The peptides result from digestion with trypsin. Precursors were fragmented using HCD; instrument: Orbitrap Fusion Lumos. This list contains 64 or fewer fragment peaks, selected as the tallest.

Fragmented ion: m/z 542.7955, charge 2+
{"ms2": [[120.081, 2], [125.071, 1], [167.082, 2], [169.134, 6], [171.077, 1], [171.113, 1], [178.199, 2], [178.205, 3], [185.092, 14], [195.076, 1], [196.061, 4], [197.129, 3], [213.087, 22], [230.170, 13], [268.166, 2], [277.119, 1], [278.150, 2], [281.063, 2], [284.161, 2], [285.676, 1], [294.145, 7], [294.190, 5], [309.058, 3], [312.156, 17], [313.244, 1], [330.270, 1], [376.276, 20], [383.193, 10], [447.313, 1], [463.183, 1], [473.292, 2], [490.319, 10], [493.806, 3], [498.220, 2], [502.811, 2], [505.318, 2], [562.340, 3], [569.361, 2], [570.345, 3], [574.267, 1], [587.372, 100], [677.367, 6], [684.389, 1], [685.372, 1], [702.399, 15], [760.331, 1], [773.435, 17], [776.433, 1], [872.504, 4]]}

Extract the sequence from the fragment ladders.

The precursor ion at m/z 542.7955 carries charge 2+, so its neutral mass is 1083.576 Da.

y ladder (C-terminus first), start = water + proton (19.018):
y1 376.276: +357.258 = K(+229.16)
y2 490.319: +114.043 = N
y3 587.372: +97.053 = P
y4 702.399: +115.027 = D
y5 773.435: +71.036 = A
y6 872.504: +99.069 = V
Gap between the last y ion and the whole peptide (MH+): 212.08 = a gap, perhaps D + P

With a proton (1.007) as the starting point, the b ladder from the N-terminus reads:
b2 213.087: +212.080 = a gap, perhaps D + P
b3 312.156: +99.069 = V
b4 383.193: +71.037 = A
b5 498.220: +115.027 = D
The whole peptide (MH+ - H2O) lies 568.35 above the last b ion, matching a gap of unknown composition

Partial sequence: [gap 212.080]VADPNK[+229.1629].

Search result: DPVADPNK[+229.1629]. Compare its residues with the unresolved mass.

DP accounts for the 212.080 gap (calc. 212.080).
Peptide mass: 1083.576 Da (calculated).

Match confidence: very high, 99%
Peak identities:
int(PV-CO)	169.134
int(VA)	171.113
a2	185.092
b2-H2O	195.076
int(PV)	197.129
b2	213.087
tag ion	230.170
int(PVA)	268.166
a3	284.161
b3-H2O	294.145
b3	312.156
y1	376.276
b4	383.193
y2-NH3	473.292
y2	490.319
b5	498.220
y3-H2O	569.361
y3-NH3	570.345
y3	587.372
y4-H2O	684.389
y4-NH3	685.372
y4	702.399
y5	773.435
y6	872.504